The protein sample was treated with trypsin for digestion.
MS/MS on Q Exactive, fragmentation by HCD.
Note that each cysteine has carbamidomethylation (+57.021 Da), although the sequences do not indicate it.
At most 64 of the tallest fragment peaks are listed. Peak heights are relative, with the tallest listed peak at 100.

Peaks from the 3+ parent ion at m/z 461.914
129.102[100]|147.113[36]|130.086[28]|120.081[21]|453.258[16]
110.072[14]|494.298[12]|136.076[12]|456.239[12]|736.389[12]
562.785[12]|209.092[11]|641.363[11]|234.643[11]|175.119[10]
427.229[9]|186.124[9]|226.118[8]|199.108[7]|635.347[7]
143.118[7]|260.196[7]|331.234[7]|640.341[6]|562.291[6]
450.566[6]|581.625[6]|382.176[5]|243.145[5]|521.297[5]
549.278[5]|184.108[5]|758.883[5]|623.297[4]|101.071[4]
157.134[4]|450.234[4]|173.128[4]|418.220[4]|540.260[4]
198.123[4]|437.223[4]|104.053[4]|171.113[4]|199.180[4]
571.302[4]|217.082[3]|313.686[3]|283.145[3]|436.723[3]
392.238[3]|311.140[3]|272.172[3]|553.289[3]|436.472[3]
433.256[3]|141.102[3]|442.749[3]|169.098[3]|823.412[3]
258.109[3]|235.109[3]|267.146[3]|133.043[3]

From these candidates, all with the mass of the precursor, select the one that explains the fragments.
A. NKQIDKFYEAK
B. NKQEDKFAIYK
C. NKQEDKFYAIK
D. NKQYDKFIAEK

C; NKQEDKFYAIK. Tally of matched b and y ions: 4 for A, 7 for B, 9 for C and 4 for D.

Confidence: 0.99
Matched peaks: 129.102 (y1-H2O), 147.113 (y1), 130.086 (y1-NH3), 120.081 (Imm-F), 494.298 (y4), 136.076 (Imm-Y), 456.239 (precursor-NH3^3+), 562.785 (y9-NH3^2+), 641.363 (y5), 226.118 (b2-NH3), 635.347 (y10^2+), 260.196 (y2), 331.234 (y3), 562.291 (y9-H2O^2+), 382.176 (internal FYA), 243.145 (b2), 101.071 (Imm-Q), 437.223 (b7-H2O^2+ isotope), 571.302 (y9^2+), 436.723 (b7-H2O^2+), 442.749 (y7^2+)